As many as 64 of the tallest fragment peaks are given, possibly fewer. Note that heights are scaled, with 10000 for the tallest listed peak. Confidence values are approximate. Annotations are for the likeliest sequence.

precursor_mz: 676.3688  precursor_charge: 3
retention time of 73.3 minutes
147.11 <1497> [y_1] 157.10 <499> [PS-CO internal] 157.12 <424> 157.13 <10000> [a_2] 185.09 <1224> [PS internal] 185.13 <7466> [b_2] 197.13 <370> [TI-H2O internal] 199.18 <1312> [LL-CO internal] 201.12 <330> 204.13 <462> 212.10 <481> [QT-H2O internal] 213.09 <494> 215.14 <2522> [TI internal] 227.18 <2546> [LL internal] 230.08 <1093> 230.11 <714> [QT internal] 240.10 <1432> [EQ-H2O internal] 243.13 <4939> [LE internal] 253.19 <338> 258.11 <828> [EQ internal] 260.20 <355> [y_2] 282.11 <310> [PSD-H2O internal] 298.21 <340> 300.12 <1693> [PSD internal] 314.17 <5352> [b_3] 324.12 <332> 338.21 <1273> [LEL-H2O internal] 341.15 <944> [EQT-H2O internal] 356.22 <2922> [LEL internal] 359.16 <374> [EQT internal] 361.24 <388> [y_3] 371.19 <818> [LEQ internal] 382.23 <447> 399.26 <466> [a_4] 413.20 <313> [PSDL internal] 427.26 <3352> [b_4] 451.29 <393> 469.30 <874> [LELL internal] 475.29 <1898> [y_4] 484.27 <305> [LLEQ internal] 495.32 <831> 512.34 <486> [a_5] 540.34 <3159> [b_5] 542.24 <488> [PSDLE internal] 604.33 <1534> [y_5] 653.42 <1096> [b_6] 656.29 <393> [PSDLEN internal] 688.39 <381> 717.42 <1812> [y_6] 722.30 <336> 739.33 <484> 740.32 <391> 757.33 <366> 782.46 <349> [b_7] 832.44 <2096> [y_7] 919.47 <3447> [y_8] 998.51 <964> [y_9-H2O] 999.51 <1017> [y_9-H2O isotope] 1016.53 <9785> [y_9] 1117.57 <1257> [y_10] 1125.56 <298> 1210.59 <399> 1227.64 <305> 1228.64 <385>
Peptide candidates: {"ALELLLEQTPSDLENTIK": "99%"}
Mods: none
Monoisotopic mass: 2026.0834 Da
Bond coverage: 16 of 17
Neutral mass: 2026.085 Da

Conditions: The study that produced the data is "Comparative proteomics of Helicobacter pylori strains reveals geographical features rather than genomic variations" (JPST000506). Sample details: organism: Helicobacter pylori. Proteins were digested with trypsin.